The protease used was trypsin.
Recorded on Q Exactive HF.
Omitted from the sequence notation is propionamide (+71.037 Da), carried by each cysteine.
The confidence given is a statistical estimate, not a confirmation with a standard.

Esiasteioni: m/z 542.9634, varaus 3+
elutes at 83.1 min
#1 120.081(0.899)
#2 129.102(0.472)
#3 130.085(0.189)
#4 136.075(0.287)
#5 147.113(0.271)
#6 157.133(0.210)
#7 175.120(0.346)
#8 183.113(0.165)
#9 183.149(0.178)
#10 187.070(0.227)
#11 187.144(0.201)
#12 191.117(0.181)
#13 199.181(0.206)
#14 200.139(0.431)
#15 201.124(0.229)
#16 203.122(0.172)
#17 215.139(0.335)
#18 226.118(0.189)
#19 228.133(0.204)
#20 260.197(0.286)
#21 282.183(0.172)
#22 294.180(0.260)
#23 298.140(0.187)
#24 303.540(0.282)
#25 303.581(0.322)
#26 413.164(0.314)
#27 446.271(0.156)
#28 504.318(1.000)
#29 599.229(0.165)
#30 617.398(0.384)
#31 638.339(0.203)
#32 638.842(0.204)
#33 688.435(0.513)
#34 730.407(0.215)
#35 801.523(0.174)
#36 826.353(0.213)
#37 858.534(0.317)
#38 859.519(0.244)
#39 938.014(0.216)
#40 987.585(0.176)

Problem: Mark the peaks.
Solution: 147.11 -> y1 +K, 294.18 -> y2 +F, 504.32 -> y4 +PL, 617.40 -> y5 +L, 688.44 -> y6 +A, 801.52 -> y7 +L, 987.59 -> y9 +GE, 228.13 -> b2 +QV, 826.35 -> b8, 129.10 -> y1-H2O, 130.09 -> y1-NH3, 200.14 -> a2, 187.07 -> internal AD, 282.18 -> internal ALP, 298.14 -> internal PEA, 413.16 -> internal PEAD, 599.23 -> internal PEADGE, 120.08 -> imm. F

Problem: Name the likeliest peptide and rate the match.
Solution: QVPEADGELALPLFK
ID confidence: very strong